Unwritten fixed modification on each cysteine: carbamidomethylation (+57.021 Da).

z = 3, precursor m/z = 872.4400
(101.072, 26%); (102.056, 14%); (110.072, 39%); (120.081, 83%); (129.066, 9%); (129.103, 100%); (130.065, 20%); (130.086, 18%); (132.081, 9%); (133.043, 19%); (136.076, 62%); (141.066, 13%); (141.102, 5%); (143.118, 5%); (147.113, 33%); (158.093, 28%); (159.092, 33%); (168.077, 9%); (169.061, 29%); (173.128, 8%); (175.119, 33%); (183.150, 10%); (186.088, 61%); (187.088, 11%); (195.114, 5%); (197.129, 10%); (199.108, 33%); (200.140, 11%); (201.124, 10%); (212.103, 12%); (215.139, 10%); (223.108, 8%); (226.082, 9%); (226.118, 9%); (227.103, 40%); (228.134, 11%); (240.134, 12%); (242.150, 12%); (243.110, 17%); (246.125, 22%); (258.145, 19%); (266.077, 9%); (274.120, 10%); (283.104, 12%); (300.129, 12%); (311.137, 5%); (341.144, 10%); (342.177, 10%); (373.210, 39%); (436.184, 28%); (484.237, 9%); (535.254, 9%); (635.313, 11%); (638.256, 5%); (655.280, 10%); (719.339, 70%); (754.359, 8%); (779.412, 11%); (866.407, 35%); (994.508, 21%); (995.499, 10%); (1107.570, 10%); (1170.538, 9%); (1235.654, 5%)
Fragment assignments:
| m/z | ion |
|---|---|
| 101.07 | immonium Q |
| 102.06 | immonium E |
| 120.08 | immonium F |
| 129.10 | y1-H2O |
| 130.09 | y1-NH3 |
| 133.04 | immonium C(cam) |
| 147.11 | y1 |
| 158.09 | a2 |
| 159.09 | immonium W |
| 168.08 | b2-H2O |
| 169.06 | b2-NH3 |
| 186.09 | b2 |
| 199.11 | internal PE-CO |
| 200.14 | internal QV-CO |
| 212.10 | internal NP |
| 227.10 | internal PE |
| 228.13 | internal QV |
| 242.15 | internal LQ |
| 243.11 | internal NQ |
| 258.15 | y2-H2O |
| 283.10 | b3-NH3 |
| 300.13 | b3 |
| 341.14 | internal NPE |
| 342.18 | internal NQV |
| 436.18 | y3 |
| 535.25 | y4 |
| 655.28 | internal PEWNQ |
| 719.34 | y6 |
| 866.41 | y7 |
| 994.51 | y8 |
| 1107.57 | y9 |
| 1235.65 | y10 |
Matches:
1. NANPEWNQVVNLQIKFPSVCEK at M+1 (prob. 75%)
2. NANPEWN(deam)QVVNLQIKFPSVCEK (prob. 5%)
3. NANPEWNQVVN(deam)LQIKFPSVCEK (prob. 5%)
Protein: Myoferlin (MYOF, Q9NZM1); Protein positions: 416-437; Organism: Homo sapiens

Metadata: Derived from Homo sapiens. The sample: material: peripheral blood mononuclear cells; treatment: inflammatory stimulation; extract: cytoplasmic protein fraction; method: Q Exactive, shotgun LC-MS/MS. Protease for the digest: trypsin. These are HCD spectra.